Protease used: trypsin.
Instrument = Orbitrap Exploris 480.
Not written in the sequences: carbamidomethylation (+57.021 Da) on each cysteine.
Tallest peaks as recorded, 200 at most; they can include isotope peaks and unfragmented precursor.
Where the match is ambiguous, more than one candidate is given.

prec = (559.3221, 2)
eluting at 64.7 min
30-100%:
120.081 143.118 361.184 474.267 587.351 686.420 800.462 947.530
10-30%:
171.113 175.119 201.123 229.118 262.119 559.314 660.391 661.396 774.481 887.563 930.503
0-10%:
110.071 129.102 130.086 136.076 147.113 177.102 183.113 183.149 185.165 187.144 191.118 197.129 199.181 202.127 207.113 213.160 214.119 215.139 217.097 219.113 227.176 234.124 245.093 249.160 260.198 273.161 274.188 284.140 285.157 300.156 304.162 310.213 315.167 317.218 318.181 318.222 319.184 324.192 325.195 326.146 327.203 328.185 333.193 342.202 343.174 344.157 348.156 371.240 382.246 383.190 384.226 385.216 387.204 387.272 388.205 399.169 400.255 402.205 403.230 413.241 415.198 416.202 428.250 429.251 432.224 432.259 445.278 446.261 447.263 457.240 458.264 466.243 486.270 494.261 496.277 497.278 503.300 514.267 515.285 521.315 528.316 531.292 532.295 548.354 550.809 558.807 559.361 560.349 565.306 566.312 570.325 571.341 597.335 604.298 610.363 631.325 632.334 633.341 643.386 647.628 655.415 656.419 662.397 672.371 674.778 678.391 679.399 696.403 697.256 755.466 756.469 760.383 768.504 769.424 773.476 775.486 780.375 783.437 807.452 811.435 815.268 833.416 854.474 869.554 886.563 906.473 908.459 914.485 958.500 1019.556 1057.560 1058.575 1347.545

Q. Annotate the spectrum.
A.
y8 947.530
y5 587.351
y7 800.462
F immonium 120.081
y6 686.420
y4 474.267
a2 143.118
y3 361.184
internal-FN 262.119
b2 171.113
y1 175.119
y8-NH3 930.503
internal-IL-CO 199.181
b4 432.224
internal-VI-CO 185.165
b5 531.292
b3 318.181
y7-NH3 783.437
y4-NH3 457.240
b4-NH3 415.198
internal-NVI 327.203
internal-LGE 300.156
y3-NH3 344.157
internal-FN-CO 234.124
internal-NV 214.119
internal-VI 213.160
internal-IL 227.176
y2 304.162
y5-NH3 570.325
a5 503.300
b5-NH3 514.267
internal-ILGE 413.241
b5 isotope 532.295
precursor-NH3^2+ 550.809
y3-H2O 343.174
y9-NH3^2+ 515.285
b3 isotope 319.184
b4-NH3 isotope 416.202

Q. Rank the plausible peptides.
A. AVFNVILGER, high, 99%